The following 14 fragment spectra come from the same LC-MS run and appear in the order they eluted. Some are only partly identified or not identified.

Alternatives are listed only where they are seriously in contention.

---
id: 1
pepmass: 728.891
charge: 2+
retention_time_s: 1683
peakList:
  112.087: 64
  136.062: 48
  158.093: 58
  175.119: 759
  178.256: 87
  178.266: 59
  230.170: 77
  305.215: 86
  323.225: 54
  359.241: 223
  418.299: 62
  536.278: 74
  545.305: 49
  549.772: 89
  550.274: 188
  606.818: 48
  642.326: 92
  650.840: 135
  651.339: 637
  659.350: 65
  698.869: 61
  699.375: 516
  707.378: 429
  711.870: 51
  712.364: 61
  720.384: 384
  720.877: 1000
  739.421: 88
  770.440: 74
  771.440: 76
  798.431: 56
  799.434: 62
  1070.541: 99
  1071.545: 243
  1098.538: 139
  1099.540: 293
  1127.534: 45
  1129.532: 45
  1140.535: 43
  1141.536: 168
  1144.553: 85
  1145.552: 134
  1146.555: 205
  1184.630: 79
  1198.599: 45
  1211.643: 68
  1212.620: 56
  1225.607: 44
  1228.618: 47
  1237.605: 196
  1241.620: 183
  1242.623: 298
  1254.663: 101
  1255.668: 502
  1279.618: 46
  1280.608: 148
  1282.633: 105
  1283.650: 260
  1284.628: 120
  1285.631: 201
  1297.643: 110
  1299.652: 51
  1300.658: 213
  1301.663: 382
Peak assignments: [(175.119, "y1 +R"), (359.241, "y3 +LA"), (545.305, "y5 +GE"), (659.350, "y6 +N"), (418.299, "b1 +[TMTpro]-L"), (798.431, "b4 +QTE[Cation:Na]"), (1098.538, "b7 +NGE"), (158.093, "y1-NH3"), (642.326, "y6-NH3"), (770.440, "a4"), (1070.541, "a7"), (112.087, "R-NH3 immonium"), (305.215, "whole tag")]
Suggested sequence: [TMTpro]-LQTENGELAR and a sodium ion in place of a proton (+21.982 Da), position not fixed by the fragments - very likely

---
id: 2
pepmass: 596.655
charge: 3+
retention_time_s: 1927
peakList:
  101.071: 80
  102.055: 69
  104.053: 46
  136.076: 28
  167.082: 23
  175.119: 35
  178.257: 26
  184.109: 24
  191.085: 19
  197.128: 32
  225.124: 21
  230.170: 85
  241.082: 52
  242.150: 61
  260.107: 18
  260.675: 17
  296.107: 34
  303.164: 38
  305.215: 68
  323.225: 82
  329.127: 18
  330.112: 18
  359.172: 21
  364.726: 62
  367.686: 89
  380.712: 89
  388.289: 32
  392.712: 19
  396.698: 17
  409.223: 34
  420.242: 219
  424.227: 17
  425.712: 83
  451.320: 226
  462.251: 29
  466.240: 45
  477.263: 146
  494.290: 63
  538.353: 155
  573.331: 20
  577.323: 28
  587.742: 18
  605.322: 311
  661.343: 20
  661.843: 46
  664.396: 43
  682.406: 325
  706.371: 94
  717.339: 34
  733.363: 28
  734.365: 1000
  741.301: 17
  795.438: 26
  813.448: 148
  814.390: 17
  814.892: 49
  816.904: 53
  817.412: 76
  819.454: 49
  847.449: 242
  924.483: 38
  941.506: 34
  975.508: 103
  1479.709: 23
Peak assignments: [(451.320, "y1 +K[TMTpro]"), (538.353, "y2 +S"), (682.406, "y4 +SG"), (813.448, "y5 +M"), (941.506, "y6 +Q"), (420.242, "b1 +[TMTpro]-N[Deamidated]"), (477.263, "b2 +G"), (605.322, "b3 +Q"), (734.365, "b4 +E"), (847.449, "b5 +I"), (975.508, "b6 +Q"), (260.675, "y2-H2O²⁺"), (664.396, "y4-H2O"), (795.438, "y5-H2O"), (924.483, "y6-NH3"), (462.251, "y6-H2O²⁺"), (717.339, "b4-NH3"), (577.323, "a3"), (706.371, "a4"), (819.454, "a5"), (242.150, "internal IQ"), (260.107, "internal QM"), (101.071, "Q immonium"), (102.055, "E immonium"), (104.053, "M immonium"), (305.215, "whole tag")]
Suggested sequence: [TMTpro]-N[Deamidated]GQEIQMSGSK[TMTpro] - near certain
Mods: a TMTpro tag on the N-terminus, deamidation on N1 and a TMTpro tag on K11; Chemical formula: C62[13C]14H128N16[15N]4O26S; Explained intensity: 71%; Residues the ladder does not order: S8-G9

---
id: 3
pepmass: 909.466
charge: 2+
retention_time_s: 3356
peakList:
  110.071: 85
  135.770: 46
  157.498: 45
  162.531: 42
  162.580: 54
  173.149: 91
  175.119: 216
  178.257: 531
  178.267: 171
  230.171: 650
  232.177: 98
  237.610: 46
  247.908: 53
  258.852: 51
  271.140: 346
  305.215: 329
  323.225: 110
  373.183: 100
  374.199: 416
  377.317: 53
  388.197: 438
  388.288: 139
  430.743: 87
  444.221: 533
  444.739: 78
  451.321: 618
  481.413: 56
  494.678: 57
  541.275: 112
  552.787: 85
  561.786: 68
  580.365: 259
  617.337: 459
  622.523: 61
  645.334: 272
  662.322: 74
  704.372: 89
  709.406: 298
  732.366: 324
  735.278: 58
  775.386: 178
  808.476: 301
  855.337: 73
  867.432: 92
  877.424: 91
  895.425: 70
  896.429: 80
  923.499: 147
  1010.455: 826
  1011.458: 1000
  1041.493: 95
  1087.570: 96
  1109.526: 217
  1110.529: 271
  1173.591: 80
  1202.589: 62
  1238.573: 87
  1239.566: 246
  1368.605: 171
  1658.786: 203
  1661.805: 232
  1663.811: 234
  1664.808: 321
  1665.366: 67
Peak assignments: [(451.321, "y1 +K[TMTpro]"), (580.365, "y2 +E"), (709.406, "y3 +E"), (808.476, "y4 +V"), (923.499, "y5 +D"), (1173.591, "y7 +SY"), (645.334, "b3 +[TMTpro]-N[Ammonia-loss]GW"), (732.366, "b4 +S"), (895.425, "b5 +Y"), (1010.455, "b6 +D"), (1109.526, "b7 +V"), (1238.573, "b8 +E"), (877.424, "b5-H2O"), (617.337, "a3"), (704.372, "a4"), (867.432, "a5"), (305.215, "whole tag"), (896.429, "b5 M+1"), (1011.458, "b6 M+1"), (1110.529, "b7 M+1")]
Suggested sequence: [TMTpro]-N[Ammonia-loss]GWSYDVEEK[TMTpro] - likely

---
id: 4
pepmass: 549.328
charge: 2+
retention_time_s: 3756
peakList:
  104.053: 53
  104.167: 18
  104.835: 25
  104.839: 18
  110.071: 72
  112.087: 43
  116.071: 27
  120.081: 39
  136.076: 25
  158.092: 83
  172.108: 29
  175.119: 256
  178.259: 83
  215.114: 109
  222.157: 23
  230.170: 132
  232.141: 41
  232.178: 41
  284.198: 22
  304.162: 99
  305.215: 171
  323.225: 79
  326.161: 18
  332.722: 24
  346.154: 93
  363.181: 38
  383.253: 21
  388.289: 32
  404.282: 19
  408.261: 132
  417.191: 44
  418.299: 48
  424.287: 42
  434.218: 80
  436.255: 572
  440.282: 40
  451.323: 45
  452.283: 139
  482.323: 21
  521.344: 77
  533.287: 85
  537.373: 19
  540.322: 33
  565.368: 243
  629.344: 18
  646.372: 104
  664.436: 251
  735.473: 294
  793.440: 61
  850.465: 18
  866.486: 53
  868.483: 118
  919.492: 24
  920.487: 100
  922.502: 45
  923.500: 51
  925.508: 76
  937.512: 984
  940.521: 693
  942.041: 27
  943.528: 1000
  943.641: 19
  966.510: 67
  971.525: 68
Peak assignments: [(175.119, "y1 +R"), (232.141, "y2 +G"), (363.181, "y3 +M"), (434.218, "y4 +A"), (533.287, "y5 +V"), (646.372, "y6 +L"), (452.283, "b1 +[TMTpro]-F"), (565.368, "b2 +L"), (664.436, "b3 +V"), (735.473, "b4 +A"), (158.092, "y1-NH3"), (215.114, "y2-NH3"), (346.154, "y3-NH3"), (417.191, "y4-NH3"), (629.344, "y6-NH3"), (424.287, "a1"), (537.373, "a2"), (540.322, "precursor-H2O²⁺"), (284.198, "internal LVA"), (104.053, "M immonium"), (112.087, "R-NH3 immonium"), (120.081, "F immonium"), (305.215, "whole tag")]
Suggested sequence: [TMTpro]-FLVAMGR - near certain
Mods: a TMTpro tag on the N-terminus; Chemical formula: C44[13C]7H85N11[15N]2O11S; Explained intensity: 31%; Residues the ladder does not order: none

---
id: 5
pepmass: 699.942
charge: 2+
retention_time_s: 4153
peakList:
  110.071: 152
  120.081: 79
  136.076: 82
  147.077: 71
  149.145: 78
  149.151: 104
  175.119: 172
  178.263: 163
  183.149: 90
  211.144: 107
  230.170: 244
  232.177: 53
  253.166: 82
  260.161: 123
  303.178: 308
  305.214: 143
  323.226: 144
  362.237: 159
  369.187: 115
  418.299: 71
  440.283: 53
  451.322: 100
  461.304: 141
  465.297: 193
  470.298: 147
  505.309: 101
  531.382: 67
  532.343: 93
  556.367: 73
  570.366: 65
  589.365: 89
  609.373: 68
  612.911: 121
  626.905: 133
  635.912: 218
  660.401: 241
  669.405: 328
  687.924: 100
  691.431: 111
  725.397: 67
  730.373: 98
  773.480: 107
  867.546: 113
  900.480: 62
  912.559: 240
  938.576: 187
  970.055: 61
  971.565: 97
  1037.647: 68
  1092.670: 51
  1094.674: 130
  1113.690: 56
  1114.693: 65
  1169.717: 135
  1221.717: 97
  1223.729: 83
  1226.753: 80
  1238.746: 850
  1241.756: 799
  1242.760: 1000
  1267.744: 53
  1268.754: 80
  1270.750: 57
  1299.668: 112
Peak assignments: [(147.077, "y1 +Q"), (260.161, "y2 +L"), (470.298, "y4 +PL"), (867.546, "y8"), (938.576, "y9 +A"), (1037.647, "y10 +V"), (362.237, "b1 +[TMTpro]-G"), (461.304, "b2 +V"), (532.343, "b3 +A"), (589.365, "b4 +G"), (660.401, "b5 +A"), (773.480, "b6 +L"), (465.297, "b7²⁺ +R"), (570.366, "b9²⁺ +PL"), (626.905, "b10²⁺ +L"), (609.373, "y5-NH3"), (912.559, "b7-NH3"), (505.309, "b8-NH3²⁺"), (691.431, "precursor-NH3²⁺"), (305.214, "whole tag")]
Suggested sequence: [TMTpro]-GVAGALRPLLQ - near certain
Mods: a TMTpro tag on the N-terminus; Chemical formula: C57[13C]7H112N16[15N]2O16; Explained intensity: 27%; Residues the ladder does not order: P8-L9

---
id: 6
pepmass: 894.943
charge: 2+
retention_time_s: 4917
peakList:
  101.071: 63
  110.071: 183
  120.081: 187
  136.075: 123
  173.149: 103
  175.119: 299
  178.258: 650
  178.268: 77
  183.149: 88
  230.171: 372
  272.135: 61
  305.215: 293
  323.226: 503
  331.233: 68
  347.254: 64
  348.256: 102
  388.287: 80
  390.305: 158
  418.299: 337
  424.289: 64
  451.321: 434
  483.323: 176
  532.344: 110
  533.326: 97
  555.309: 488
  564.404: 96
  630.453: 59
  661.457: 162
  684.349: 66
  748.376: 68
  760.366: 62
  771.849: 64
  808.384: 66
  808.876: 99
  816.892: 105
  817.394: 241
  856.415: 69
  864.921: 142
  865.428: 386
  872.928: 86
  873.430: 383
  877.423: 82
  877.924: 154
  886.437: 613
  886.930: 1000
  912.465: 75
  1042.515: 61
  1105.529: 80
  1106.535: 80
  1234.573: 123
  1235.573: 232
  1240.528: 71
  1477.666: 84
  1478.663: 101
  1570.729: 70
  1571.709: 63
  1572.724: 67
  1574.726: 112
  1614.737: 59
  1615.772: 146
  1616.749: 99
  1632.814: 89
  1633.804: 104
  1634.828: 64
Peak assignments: [(175.119, "y1 +R"), (748.376, "y6"), (877.423, "y7 +E"), (1105.529, "y9 +VE"), (1234.573, "y10 +E"), (418.299, "b1 +[TMTpro]-I"), (555.309, "b2 +D[Cation:Na]"), (684.349, "b3 +E"), (912.465, "b5 +VE"), (272.135, "y2-NH3"), (390.305, "a1"), (886.437, "precursor-NH3²⁺"), (305.215, "whole tag"), (1106.535, "y9 M+1")]
Suggested sequence: [TMTpro]-IDEVEEMLTNNR with a sodium ion in place of a proton (+21.982 Da); the site is not settled - very likely

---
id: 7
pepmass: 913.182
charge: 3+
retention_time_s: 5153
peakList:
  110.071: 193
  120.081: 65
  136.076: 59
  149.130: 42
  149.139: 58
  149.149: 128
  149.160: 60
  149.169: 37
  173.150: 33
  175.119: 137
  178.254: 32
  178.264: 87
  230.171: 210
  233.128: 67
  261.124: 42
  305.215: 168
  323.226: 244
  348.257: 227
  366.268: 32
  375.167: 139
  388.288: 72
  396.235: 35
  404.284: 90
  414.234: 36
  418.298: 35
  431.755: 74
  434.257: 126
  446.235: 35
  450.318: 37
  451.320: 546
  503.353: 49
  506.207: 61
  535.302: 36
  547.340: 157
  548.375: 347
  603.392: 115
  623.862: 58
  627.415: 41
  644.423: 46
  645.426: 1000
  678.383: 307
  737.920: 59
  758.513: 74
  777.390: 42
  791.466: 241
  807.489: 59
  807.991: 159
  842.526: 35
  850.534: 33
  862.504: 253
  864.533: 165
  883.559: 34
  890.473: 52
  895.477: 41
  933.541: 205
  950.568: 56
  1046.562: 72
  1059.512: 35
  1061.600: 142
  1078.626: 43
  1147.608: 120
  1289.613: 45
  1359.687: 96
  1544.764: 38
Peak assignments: [(451.320, "y1 +K[TMTpro]"), (548.375, "y2 +P"), (645.426, "y3 +P"), (758.513, "y4 +L"), (623.862, "b9²⁺"), (737.920, "b11²⁺ +LD"), (627.415, "y3-H2O"), (375.167, "internal PYN"), (506.207, "internal PYNM"), (136.076, "Y immonium"), (305.215, "whole tag")]
Suggested sequence: EIMIAAQK[TMTpro]GLDPYNMLPPK[TMTpro] - very likely
Mods: a TMTpro tag on K8 and a TMTpro tag on K19; Chemical formula: C112[13C]14H207N25[15N]4O33S2; Explained intensity: 34%; Residues the ladder does not order: E1-G9, L10-D11, P12-M15

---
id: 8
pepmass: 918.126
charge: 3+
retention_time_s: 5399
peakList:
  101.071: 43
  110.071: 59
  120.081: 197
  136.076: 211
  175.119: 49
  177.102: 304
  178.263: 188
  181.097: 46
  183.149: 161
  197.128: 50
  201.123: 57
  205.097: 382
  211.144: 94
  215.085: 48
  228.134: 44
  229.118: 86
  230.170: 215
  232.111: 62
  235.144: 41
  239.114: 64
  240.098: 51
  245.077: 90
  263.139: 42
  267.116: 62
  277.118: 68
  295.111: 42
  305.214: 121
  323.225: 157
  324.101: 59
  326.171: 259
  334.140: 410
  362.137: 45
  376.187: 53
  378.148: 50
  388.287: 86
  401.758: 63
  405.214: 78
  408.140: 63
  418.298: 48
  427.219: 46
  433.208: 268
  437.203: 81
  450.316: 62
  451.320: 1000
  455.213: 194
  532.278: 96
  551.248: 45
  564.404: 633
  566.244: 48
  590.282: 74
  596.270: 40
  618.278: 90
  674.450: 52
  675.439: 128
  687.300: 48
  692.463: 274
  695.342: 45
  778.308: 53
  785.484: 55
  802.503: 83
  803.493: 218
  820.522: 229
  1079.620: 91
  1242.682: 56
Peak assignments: [(451.320, "y1 +K[TMTpro]"), (564.404, "y2 +L"), (692.463, "y3 +Q"), (820.522, "y4 +Q"), (1079.620, "y6 +C[Carbamidomethyl]V"), (1242.682, "y7 +Y"), (205.097, "b2 +GF"), (334.140, "b3 +E"), (433.208, "b4 +V"), (532.278, "b5 +V"), (695.342, "b6 +Y"), (674.450, "y3-H2O"), (675.439, "y3-NH3"), (803.493, "y4-NH3"), (177.102, "a2"), (405.214, "a4"), (183.149, "internal PI-CO"), (201.123, "internal EV-CO"), (211.144, "internal PI"), (228.134, "internal VQ"), (229.118, "internal EV"), (235.144, "internal VY-CO"), (245.077, "internal DE"), (263.139, "internal VY"), (267.116, "internal YM-CO"), (277.118, "internal FE"), (295.111, "internal YM"), (324.101, "internal YC[Carbamidomethyl]"), (326.171, "internal PID"), (362.137, "internal MTE"), (376.187, "internal FEV"), (408.140, "internal DEY"), (455.213, "internal EPID"), (618.278, "internal PIDEY"), (778.308, "internal PIDEYC[Carbamidomethyl]"), (101.071, "Q immonium"), (120.081, "F immonium"), (136.076, "Y immonium"), (305.214, "whole tag")]
Suggested sequence: GFEVVYMTEPIDEYC[Carbamidomethyl]VQQLK[TMTpro] - near certain
Mods: carbamidomethylation on C15 and a TMTpro tag on K20; Chemical formula: C118[13C]7H191N25[15N]2O38S2; Explained intensity: 78%; Residues the ladder does not order: G1-F2, M7-E13, C15-V16

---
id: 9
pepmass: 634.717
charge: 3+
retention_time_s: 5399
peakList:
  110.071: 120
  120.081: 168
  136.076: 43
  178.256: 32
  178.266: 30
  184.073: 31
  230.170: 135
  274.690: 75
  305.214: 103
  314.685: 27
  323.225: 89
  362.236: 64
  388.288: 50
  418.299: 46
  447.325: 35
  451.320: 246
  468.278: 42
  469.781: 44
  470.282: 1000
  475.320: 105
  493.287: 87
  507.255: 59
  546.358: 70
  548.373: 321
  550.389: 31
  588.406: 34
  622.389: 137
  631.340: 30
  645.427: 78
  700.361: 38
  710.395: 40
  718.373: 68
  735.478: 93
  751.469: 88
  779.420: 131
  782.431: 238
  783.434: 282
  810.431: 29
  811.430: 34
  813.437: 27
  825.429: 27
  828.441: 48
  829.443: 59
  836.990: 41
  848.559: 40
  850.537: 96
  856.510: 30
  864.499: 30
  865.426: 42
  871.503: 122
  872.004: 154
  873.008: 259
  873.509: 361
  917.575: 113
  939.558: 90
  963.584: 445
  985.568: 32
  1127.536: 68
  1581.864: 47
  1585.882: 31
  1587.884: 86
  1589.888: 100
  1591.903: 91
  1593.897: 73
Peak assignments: [(451.320, "y1 +K[TMTpro]"), (550.389, "y2 +V"), (917.575, "y6"), (362.236, "b1 +[TMTpro]-G"), (475.320, "b2 +L"), (622.389, "b3 +F"), (735.478, "b4 +I"), (848.559, "b5 +I"), (985.568, "b6 +D[Cation:Na]"), (447.325, "a2"), (120.081, "F immonium"), (305.214, "whole tag")]
Suggested sequence: [TMTpro]-GLFIIDPNGVVK[TMTpro] and a sodium ion in place of a proton (+21.982 Da), position not fixed by the fragments - very likely

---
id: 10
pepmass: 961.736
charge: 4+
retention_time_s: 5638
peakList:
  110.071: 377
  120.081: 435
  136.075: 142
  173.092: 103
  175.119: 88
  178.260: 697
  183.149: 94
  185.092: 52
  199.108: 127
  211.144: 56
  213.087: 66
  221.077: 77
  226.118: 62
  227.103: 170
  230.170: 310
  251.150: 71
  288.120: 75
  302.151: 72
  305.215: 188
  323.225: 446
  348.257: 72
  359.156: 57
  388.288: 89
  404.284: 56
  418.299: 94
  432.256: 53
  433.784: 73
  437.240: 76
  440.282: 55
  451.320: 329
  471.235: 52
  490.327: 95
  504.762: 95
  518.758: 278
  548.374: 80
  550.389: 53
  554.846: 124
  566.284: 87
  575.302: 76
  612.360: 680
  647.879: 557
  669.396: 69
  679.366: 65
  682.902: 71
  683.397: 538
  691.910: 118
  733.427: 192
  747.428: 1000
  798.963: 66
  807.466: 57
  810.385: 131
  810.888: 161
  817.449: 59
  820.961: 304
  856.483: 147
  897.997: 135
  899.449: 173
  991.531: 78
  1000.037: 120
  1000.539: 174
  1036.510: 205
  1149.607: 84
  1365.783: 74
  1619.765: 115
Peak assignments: [(221.077, "y2 +SD"), (1619.765, "y14"), (810.385, "y14²⁺"), (433.784, "b2²⁺ +[TMTpro]-K[TMTpro]E"), (490.327, "b3²⁺ +I"), (554.846, "b4²⁺ +E"), (612.360, "b5²⁺ +D"), (647.879, "b6²⁺ +A"), (1365.783, "b7 +A"), (683.397, "b7²⁺"), (747.428, "b8²⁺ +Q"), (820.961, "b9²⁺ +F"), (856.483, "b10²⁺ +A"), (1000.037, "b13²⁺ +TAD"), (897.997, "b11-H2O²⁺"), (991.531, "b13-NH3²⁺"), (173.092, "internal AT"), (183.149, "internal PL-CO"), (185.092, "internal DP-CO"), (199.108, "internal PE-CO"), (211.144, "internal PL"), (213.087, "internal DP"), (227.103, "internal PE"), (251.150, "internal HI"), (288.120, "internal TAD"), (359.156, "internal ATAD"), (437.240, "internal EPPL"), (471.235, "internal LGYH"), (566.284, "internal PPLEE"), (679.366, "internal PPLEEL"), (110.071, "H immonium"), (120.081, "F immonium"), (136.075, "Y immonium"), (305.215, "whole tag"), (810.888, "y14²⁺ M+1"), (1000.539, "b13²⁺ M+1")]
Suggested sequence: [TMTpro]-K[TMTpro]EIEDAAQFATADPEPPLEELGYHIYSSD - very likely
Mods: a TMTpro tag on the N-terminus and a TMTpro tag on K1; Chemical formula: C160[13C]14H261N35[15N]4O58; Explained intensity: 63%; Residues the ladder does not order: K1-E2, T11-D13, P14-E15, P16-S27, S28-D29

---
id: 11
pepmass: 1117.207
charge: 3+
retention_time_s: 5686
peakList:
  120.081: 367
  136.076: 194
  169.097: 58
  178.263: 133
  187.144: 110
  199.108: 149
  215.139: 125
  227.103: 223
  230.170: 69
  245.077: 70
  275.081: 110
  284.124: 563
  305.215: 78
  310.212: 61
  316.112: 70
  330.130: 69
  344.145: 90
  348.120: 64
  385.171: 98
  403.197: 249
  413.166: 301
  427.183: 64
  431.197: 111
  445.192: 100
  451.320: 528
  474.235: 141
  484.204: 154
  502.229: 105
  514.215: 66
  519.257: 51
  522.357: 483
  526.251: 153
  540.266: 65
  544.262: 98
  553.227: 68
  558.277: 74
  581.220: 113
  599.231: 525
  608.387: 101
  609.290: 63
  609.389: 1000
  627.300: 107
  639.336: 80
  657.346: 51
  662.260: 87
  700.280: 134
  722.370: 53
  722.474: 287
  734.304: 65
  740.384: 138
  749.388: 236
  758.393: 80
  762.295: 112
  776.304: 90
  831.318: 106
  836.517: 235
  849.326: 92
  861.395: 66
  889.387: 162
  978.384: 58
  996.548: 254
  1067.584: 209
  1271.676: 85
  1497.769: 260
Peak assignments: [(451.320, "y1 +K[TMTpro]"), (522.357, "y2 +A"), (609.389, "y3 +S"), (722.474, "y4 +L"), (836.517, "y5 +N"), (996.548, "y6 +C[Carbamidomethyl]"), (1067.584, "y7 +A"), (1271.676, "y9 +GF"), (1497.769, "y11 +PE"), (749.388, "y11²⁺"), (215.139, "b2 +LT"), (558.277, "b5 +IDD"), (657.346, "b6 +V"), (758.393, "b7 +T"), (310.212, "b3-H2O"), (540.266, "b5-H2O"), (639.336, "b6-H2O"), (740.384, "b7-H2O"), (187.144, "a2"), (169.097, "internal PA"), (199.108, "internal TP"), (227.103, "internal PE"), (245.077, "internal DE"), (275.081, "internal C[Carbamidomethyl]N"), (284.124, "internal PAD"), (316.112, "internal ADE"), (330.130, "internal DDV"), (344.145, "internal IDD"), (385.171, "internal TPAD"), (413.166, "internal PADE"), (445.192, "internal TIDD"), (484.204, "internal PADEA"), (502.229, "internal PEGFA"), (599.231, "internal PADEAD"), (662.260, "internal PEGFAC[Carbamidomethyl]"), (120.081, "F immonium"), (136.076, "Y immonium"), (305.215, "whole tag")]
Suggested sequence: LTIDDVTPADEADYSFVPEGFAC[Carbamidomethyl]NLSAK[TMTpro] - very likely
Mods: carbamidomethylation on C23 and a TMTpro tag on K28; Chemical formula: C142[13C]7H226N32[15N]2O51S; Explained intensity: 75%; Residues the ladder does not order: L1-T2, I3-D5, P8-V17, P18-E19, G20-F21

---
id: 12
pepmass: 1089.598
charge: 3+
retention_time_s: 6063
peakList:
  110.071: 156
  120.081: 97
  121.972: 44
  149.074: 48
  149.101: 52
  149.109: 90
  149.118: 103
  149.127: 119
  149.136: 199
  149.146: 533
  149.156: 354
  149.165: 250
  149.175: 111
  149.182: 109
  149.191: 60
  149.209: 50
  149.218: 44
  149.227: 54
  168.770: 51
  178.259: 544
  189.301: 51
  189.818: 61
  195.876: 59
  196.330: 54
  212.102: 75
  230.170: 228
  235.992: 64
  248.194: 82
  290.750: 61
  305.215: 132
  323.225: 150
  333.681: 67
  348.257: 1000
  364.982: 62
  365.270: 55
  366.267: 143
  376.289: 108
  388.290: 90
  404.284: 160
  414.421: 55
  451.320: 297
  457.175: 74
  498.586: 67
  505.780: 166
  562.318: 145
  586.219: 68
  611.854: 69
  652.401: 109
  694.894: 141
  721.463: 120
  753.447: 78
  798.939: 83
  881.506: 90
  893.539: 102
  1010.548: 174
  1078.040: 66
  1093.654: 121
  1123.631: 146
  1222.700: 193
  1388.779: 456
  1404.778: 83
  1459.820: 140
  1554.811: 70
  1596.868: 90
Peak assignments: [(451.320, "y1 +K[TMTpro]"), (721.463, "y4 +RGG"), (1388.779, "y11"), (694.894, "y11²⁺"), (1459.820, "y12 +A"), (1596.868, "y13 +H"), (798.939, "y13²⁺"), (404.284, "b1 +[TMTpro]-V"), (652.401, "b3 +FT"), (753.447, "b4 +T"), (881.506, "b5 +Q"), (1010.548, "b6 +E"), (1123.631, "b7 +L"), (1222.700, "b8 +V"), (1404.778, "b10-NH3"), (376.289, "a1"), (110.071, "H immonium"), (120.081, "F immonium"), (305.215, "whole tag")]
Suggested sequence: [TMTpro]-VFTTQELVQAFTHAPAALEADRGGK[TMTpro] selected as M+1 - very likely; or [TMTpro]-VFTTQELVQ[Deamidated]AFTHAPAALEADRGGK[TMTpro] - long shot
Mods: a TMTpro tag on the N-terminus and a TMTpro tag on K25; Chemical formula: C134[13C]14H235N35[15N]4O43; Explained intensity: 32%; Residues the ladder does not order: F2-T3, Q9-T12, P15-D21, R22-G24

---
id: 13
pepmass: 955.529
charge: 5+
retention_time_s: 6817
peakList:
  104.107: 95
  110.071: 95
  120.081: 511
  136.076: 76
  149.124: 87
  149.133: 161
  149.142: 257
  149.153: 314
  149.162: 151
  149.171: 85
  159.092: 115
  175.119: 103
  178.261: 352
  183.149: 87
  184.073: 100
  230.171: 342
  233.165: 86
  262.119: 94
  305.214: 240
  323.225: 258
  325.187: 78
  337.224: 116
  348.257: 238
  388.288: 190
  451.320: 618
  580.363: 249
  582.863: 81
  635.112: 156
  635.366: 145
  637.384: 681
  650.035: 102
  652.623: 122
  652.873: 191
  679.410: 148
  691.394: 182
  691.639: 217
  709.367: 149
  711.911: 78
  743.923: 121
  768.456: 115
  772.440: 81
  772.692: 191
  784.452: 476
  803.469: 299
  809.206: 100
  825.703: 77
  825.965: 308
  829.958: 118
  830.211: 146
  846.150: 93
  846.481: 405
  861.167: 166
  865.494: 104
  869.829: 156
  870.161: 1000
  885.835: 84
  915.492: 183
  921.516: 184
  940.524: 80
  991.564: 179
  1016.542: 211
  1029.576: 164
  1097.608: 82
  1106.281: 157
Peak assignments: [(451.320, "y1 +K[TMTpro]"), (580.363, "y2 +E"), (637.384, "y3 +G"), (784.452, "y4 +F"), (915.492, "y5 +M"), (1016.542, "y6 +T"), (582.863, "b5²⁺"), (711.911, "b7²⁺ +EE"), (768.456, "b8²⁺ +I"), (825.965, "b9²⁺ +D"), (325.187, "internal PIN"), (120.081, "F immonium"), (305.214, "whole tag")]
Suggested sequence: [TMTpro]-VNVK[TMTpro]N[Deamidated]EEIDEMIK[TMTpro]EAP[Oxidation]GPINFTVFLTMFGEK[TMTpro] - toss-up; or [TMTpro]-VNVK[TMTpro]N[Deamidated]EEIDEM[Oxidation]IK[TMTpro]EAPGPINFTVFLTMFGEK[TMTpro] - long shot; or [TMTpro]-VN[Deamidated]VK[TMTpro]NEEIDEM[Oxidation]IK[TMTpro]EAPGPINFTVFLTMFGEK[TMTpro] - long shot

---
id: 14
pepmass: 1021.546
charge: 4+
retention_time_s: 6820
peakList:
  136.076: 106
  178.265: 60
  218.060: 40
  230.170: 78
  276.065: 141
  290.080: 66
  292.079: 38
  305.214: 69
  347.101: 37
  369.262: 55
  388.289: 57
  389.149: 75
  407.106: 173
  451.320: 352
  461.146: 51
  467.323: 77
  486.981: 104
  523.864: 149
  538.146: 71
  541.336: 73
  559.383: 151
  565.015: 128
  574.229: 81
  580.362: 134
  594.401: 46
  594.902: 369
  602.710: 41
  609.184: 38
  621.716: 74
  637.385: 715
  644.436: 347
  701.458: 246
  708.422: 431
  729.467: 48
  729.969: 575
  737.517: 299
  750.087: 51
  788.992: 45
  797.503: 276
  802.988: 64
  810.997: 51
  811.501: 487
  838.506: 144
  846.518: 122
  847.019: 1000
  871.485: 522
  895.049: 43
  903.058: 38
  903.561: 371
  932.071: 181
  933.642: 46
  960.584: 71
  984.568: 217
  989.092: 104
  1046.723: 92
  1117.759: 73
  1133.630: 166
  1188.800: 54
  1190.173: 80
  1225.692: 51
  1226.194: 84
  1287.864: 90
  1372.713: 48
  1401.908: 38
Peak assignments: -
Suggested sequence: none found

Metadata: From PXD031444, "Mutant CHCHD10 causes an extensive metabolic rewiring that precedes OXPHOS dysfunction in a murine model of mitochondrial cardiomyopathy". Origin (species): Mus musculus. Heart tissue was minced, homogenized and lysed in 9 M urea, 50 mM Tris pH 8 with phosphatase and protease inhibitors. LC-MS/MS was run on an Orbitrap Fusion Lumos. Recorded for this sample: material: heart. The peptides result from digestion with trypsin. Acquired on Orbitrap Fusion Lumos with HCD.